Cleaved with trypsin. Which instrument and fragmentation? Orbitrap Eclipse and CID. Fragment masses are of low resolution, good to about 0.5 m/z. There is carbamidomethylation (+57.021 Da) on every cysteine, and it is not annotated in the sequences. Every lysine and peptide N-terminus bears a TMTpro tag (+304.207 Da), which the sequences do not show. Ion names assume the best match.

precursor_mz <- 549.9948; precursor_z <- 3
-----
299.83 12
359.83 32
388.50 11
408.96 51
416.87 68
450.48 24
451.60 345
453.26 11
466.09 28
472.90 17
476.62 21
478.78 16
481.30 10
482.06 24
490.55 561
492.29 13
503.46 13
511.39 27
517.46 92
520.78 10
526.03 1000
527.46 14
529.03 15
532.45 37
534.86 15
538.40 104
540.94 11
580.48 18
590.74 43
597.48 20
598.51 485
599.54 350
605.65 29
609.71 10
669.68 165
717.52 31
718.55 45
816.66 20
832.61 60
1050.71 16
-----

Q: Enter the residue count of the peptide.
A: 9 residues long.

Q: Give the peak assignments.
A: y1 +K 451.60, y2 +F 598.51, y3 +A 669.68, y4 +F 816.66, y4^2 408.96, y5^2 +N 466.09, b3 +TQA 605.65, b4 +L 718.55, b4^2 359.83, b5 +N 832.61, b5^2 416.87, b6^2 +F 490.55, b7 +A 1050.71, b7^2 526.03

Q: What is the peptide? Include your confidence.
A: TQALNFAFK
Confidence: 99%